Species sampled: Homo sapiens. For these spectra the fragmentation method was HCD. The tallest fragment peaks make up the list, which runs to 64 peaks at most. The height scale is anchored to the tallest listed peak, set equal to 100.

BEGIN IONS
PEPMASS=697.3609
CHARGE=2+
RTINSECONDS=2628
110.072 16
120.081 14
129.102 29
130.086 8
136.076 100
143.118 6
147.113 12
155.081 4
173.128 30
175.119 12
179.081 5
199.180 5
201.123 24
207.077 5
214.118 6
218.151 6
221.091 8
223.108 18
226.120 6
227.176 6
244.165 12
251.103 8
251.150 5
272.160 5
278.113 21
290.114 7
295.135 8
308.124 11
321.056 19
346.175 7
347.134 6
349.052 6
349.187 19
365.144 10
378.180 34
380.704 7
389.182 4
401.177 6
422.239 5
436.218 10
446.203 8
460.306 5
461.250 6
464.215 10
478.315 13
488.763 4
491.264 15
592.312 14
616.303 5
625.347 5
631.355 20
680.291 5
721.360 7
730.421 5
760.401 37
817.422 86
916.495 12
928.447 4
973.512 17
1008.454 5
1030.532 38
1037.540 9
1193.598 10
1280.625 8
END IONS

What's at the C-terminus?
Lysine, K.

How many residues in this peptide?
Its length is 14 residues.

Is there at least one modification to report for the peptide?
Yes, the peptide has carbamidomethylation on C12.

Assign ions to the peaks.
147.113 y1 +K
218.151 y2 +A
378.180 y3 +C[+57.0215]
491.264 y4 +I
592.312 y5 +T
760.401 y7 +PA
380.704 y7^2+
817.422 y8 +G
916.495 y9 +V
973.512 y10 +G
1030.532 y11 +G
1193.598 y12 +Y
1280.625 y13 +S
201.123 b2 +IS
129.102 y1-H2O
130.086 y1-NH3
346.175 b3-H2O
616.303 b7-H2O
173.128 a2
155.081 internal GP
214.118 internal GGV
221.091 internal YG
223.108 internal SY-CO
226.120 internal GPA
251.103 internal SY
278.113 internal YGG
290.114 internal SYG-H2O
308.124 internal SYG
365.144 internal SYGG
446.203 internal ATIC[+57.0215]
136.076 Imm-Y

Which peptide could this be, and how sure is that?
ISYGGVGPATIC[+57.0215]AK
Certainty: 99%